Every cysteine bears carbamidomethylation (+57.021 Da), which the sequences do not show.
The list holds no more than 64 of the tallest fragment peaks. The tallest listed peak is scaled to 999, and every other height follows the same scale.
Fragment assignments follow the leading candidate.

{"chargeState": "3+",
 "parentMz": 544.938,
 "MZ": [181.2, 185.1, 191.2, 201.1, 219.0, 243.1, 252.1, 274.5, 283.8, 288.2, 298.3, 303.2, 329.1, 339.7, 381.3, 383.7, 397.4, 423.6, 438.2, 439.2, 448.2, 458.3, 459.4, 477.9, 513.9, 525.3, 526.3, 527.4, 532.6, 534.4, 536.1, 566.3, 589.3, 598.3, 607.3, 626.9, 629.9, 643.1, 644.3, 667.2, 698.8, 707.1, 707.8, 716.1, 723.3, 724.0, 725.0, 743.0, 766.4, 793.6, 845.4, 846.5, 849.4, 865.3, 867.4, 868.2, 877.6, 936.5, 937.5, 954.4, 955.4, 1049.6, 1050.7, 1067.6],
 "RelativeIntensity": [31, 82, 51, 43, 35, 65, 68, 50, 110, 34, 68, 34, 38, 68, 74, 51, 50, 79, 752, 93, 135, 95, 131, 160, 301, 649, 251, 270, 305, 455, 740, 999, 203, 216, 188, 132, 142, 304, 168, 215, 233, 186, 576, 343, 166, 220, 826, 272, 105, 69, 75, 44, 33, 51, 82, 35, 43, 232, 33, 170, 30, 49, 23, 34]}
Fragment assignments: 181.2 y1 +R(+6), 252.1 y2 +A, 381.3 y3 +E, 191.2 y3²⁺, 438.2 y4 +G, 566.3 y5 +Q, 283.8 y5²⁺, 766.4 y7 +SI, 383.7 y7²⁺, 448.2 y8²⁺ +E, 513.9 y9²⁺ +M, 643.1 y12²⁺ +STA, 725.0 y13²⁺ +Y, 185.1 b2 +AL, 607.3 b6, 867.4 b8 +ME, 954.4 b9 +S, 477.9 b9²⁺, 1067.6 b10 +I, 534.4 b10²⁺, 598.3 b11²⁺ +Q, 626.9 b12²⁺ +G, 849.4 b8-H2O, 525.3 b10-H2O²⁺, 589.3 b6-H2O or b11-H2O²⁺, 439.2 y4 M+1, 868.2 b8 M+1, 955.4 b9 M+1
What it could be:
1. ALYSTAMESIQGEAR(+6) (near certain, 99%)
Modifications: a heavy SILAC label on R15
Elemental formula: C62[13C]6H111N19O25S
Calculated monoisotopic mass: 1631.7921 Da
Matched intensity: 54%
Bonds covered: 11 of 14
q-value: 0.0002
Neutral mass: 1631.792 Da

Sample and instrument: Sample origin: Homo sapiens. Affinity purification of GFP-tagged H/ACA RNP proteins (NAF1, NHP2, GAR1) from inducible HEK293 cells with SILAC labelling against control cells without the tagged protein. The aim is to map the interactome and the assembly intermediates of box H/ACA RNPs. Recorded for this sample: strain: Flp-In T-REx 293; material: cells; time: 3 h induction. The proteins were cleaved with trypsin. Instrument | LTQ Orbitrap Elite. Fragment m/z values are accurate only to about 0.5.